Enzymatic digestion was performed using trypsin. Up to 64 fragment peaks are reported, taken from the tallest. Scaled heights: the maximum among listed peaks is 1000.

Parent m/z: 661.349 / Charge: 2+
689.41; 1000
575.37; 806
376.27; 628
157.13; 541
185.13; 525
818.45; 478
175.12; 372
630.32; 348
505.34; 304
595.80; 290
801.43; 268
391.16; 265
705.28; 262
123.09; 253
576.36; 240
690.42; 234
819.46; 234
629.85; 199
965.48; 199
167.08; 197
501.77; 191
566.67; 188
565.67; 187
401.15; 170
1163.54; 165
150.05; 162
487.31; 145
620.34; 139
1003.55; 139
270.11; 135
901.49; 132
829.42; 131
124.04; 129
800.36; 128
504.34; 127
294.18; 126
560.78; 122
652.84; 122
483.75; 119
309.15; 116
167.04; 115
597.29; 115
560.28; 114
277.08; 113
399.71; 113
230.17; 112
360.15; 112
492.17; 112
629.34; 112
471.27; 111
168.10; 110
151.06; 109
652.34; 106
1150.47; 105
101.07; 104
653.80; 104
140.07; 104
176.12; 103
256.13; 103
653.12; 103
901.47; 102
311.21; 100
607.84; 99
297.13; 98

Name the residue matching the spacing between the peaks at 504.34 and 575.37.
The residue mass of alanine (A) is 71.04, which matches the gap of 71.03.

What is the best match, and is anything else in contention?
IAATM(ox)ENAQK(tmt) [very high]

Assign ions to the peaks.
689.41 [y4], 575.37 [y3], 376.27 [y1], 157.13 [a2], 185.13 [b2], 818.45 [y5], 595.80 [y9-H2O^2+], 801.43 [y5-NH3], 965.48 [y6], 487.31 [y2-NH3], 800.36 [b8-H2O], 504.34 [y2], 560.78 [y8-NH3^2+], 652.84 [precursor-NH3^2+], 560.28 [y8-H2O^2+], 277.08 [int. M(ox)E], 230.17 [intact tag], 492.17 [int. TM(ox)EN], 652.34 [precursor-H2O^2+]

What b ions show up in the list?
b2.

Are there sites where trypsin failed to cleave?
None were missed.

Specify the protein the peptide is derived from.
Maltose/maltodextrin-binding periplasmic protein (malE, P0AEX9, Escherichia coli), residues 343 to 352.

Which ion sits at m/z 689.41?
m/z 689.41 is assigned as y4, that is, the last 4 residues (NAQK), charge 1+.